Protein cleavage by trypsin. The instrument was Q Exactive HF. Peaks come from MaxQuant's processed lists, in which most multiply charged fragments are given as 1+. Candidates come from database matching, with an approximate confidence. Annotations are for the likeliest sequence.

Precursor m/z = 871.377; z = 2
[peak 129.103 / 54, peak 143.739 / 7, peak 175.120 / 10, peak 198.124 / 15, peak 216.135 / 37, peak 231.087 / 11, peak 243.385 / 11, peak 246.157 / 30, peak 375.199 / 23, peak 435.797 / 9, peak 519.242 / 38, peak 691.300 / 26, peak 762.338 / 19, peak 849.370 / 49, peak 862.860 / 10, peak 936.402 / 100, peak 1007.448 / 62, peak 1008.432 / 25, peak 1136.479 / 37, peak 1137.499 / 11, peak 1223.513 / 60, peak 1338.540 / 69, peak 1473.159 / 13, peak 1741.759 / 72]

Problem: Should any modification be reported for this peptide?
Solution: No, nothing to report.

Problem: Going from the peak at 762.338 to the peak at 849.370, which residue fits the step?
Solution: A difference of 87.032 is observed; it matches serine (S), residue mass 87.032.

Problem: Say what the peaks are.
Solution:
ion	m/z
y1	175.120
internal SK-H2O	198.124
internal SK	216.135
y2	246.157
y3	375.199
b5	519.242
y6	691.300
y7	762.338
y8	849.370
prec-NH3++	862.860
y9	936.402
y10	1007.448
y11	1136.479
y12	1223.513
y13	1338.540
prec	1741.759

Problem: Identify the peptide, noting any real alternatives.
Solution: STSKDSEASSANSDEAR, secure

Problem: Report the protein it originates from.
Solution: rRNA biogenesis protein RRP5 (RRP5, Q05022, Saccharomyces cerevisiae), residues 88 to 104.

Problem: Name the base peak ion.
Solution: Assignment for m/z 936.402: y9, i.e. the last 9 residues (SSANSDEAR), charge 1+.